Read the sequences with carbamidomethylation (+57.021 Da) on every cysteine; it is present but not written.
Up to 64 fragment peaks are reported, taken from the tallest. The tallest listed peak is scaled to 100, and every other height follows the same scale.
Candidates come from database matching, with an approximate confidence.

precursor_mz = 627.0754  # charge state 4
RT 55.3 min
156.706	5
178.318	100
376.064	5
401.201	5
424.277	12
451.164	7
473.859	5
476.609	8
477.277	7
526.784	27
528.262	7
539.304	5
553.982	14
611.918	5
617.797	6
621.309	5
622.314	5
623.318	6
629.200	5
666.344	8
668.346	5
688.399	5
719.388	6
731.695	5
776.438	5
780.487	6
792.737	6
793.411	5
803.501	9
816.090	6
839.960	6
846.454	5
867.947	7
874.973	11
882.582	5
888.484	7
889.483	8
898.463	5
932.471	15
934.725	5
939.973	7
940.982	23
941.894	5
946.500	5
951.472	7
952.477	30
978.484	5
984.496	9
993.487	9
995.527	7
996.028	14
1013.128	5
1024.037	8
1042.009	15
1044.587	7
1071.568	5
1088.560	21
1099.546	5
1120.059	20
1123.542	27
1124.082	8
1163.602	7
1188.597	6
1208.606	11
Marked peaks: 719.388 (z14²⁺); 839.960 (z16²⁺ +QI); 984.496 (z18²⁺ +EC); 1042.009 (z19²⁺ +D); 1120.059 (z20²⁺ +R); 424.277 (c3 +LHR); 539.304 (c4 +D); 668.346 (c5 +E); 888.484 (c15²⁺); 995.527 (c17²⁺ +DV); 1024.037 (c18²⁺ +G); 1088.560 (c19²⁺ +E); 1124.082 (c20²⁺ +A); 1188.597 (c21²⁺ +E); 792.737 (c21³⁺); 996.028 (c17²⁺ iso1)
Proposed peptides:
- LHRDECQIALSPKPLDVGEAEK (prob. 0.99)
Chemical formula: C107H177N31O36S | Monoisotopic mass: 2504.2693 Da | Precursor error: +1.3 ppm | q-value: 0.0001 | Measured neutral mass: 2504.272 Da

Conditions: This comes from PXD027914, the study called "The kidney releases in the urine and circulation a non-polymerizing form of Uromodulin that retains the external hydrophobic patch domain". Sample details: organism: Homo sapiens; method: Orbitrap Fusion Lumos, trypsin digest, EThcD. The proteins were cleaved with trypsin. MS2 fragmentation method: EThcD.